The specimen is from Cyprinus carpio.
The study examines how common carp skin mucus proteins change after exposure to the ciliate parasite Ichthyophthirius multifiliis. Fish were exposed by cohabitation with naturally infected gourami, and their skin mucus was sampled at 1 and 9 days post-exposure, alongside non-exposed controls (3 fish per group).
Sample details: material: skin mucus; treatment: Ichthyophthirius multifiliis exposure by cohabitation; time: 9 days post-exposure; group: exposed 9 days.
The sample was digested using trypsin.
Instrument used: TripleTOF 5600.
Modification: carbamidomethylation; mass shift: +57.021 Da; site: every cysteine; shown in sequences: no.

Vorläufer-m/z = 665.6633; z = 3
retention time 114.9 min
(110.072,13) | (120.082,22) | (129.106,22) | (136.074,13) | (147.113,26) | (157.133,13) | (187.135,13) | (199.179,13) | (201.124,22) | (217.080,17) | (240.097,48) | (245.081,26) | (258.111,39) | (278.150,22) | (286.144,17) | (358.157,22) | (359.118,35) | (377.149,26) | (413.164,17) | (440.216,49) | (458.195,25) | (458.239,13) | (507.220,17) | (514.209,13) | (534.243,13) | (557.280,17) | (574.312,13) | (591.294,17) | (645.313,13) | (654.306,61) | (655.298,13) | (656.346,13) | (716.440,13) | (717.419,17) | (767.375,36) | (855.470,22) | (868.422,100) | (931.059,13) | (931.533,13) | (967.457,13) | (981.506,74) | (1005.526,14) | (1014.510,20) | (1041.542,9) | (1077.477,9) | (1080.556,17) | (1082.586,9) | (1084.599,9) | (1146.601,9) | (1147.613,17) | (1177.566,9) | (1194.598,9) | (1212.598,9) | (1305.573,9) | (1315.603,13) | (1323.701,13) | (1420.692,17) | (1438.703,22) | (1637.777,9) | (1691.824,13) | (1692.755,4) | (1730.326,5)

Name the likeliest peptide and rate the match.
(+42.01)-ASGVTVDENVLTIFNDMK, 0.99

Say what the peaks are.
m/z 120.082: F immonium
m/z 147.113: y1
m/z 201.124: VT internal
m/z 240.097: b3-H2O
m/z 258.111: b3
m/z 278.150: y2
m/z 359.118: DEN internal
m/z 440.216: b5-H2O
m/z 507.220: y4
m/z 654.306: b7-H2O
m/z 767.375: y6
m/z 868.422: y7
m/z 981.506: y8
m/z 1080.556: y9
m/z 1194.598: y10
m/z 1323.701: b13-H2O
m/z 1420.692: y12-H2O
m/z 1438.703: y12

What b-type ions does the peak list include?
b3.

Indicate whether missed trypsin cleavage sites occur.
Missed cleavages: none.

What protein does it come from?
Cofilin-2-like (cfl1, A0A8C1K3C3), residues 14 to 31 (other genes whose proteins hold it: 1).

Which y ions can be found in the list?
y1, y2, y4, y6, y7, y8, y9, y10 and y12.